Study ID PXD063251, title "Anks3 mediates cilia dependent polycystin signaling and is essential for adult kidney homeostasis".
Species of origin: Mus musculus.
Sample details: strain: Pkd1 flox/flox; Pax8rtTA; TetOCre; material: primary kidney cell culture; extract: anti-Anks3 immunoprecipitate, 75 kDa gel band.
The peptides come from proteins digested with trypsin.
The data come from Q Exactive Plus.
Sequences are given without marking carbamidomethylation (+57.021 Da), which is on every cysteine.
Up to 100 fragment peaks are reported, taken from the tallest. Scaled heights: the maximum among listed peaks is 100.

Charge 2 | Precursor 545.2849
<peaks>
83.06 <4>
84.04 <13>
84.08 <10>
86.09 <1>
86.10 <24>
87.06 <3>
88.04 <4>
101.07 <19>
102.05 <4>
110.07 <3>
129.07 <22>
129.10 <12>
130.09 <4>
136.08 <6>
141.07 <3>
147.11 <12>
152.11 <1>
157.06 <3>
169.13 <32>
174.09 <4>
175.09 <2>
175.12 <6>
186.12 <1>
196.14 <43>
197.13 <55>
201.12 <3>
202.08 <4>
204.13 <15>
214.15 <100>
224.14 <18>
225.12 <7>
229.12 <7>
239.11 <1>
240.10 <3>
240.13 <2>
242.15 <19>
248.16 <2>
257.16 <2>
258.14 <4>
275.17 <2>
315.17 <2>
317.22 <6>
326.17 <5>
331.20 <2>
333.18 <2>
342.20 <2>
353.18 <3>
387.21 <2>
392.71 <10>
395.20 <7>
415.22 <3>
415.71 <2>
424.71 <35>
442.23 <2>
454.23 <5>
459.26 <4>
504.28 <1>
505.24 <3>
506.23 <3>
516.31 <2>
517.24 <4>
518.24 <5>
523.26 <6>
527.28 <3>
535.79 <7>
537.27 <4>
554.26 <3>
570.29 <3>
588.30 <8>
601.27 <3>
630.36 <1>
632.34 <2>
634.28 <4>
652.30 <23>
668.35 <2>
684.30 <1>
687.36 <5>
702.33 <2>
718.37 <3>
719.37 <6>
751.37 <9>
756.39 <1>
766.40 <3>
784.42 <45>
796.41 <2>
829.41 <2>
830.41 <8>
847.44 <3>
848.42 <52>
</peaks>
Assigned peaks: 147.11: y1; 248.16: y2; 395.20: y3; 523.26: y4; 652.30: y5; 751.37: y6; 848.42: y7; 424.71: y7++; 242.15: b2; 129.10: y1-H2O; 130.09: y1-NH3; 331.20: y3-CH4SO; 459.26: y4-CH4SO; 505.24: y4-H2O; 588.30: y5-CH4SO; 634.28: y5-H2O; 687.36: y6-CH4SO; 784.42: y7-CH4SO; 830.41: y7-H2O; 392.71: y7-CH4SO++; 224.14: b2-H2O; 225.12: b2-NH3; 101.07: a1; 214.15: a2; 169.13: int(PV-CO); 197.13: int(PV); 201.12: int(VE-CO); 229.12: int(VE); 326.17: int(PVE); 454.23: int(PVEQ); 84.04: imm. E-H2O; 84.08: imm. K-NH3; 86.10: imm. L/I; 102.05: imm. E
First choice: QIPVEQM[+15.9949]TK
Estimated probability: 0.99
Modifications: oxidation on M7; Elemental formula: C46H80N12O16S; Mass error: +1.5 ppm; Matched intensity: 72%; Bond coverage: 7 of 8; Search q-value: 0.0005; Protein's organism: Mus musculus; Measured neutral mass: 1088.555 Da; Residues the ladder does not order: Q1-I2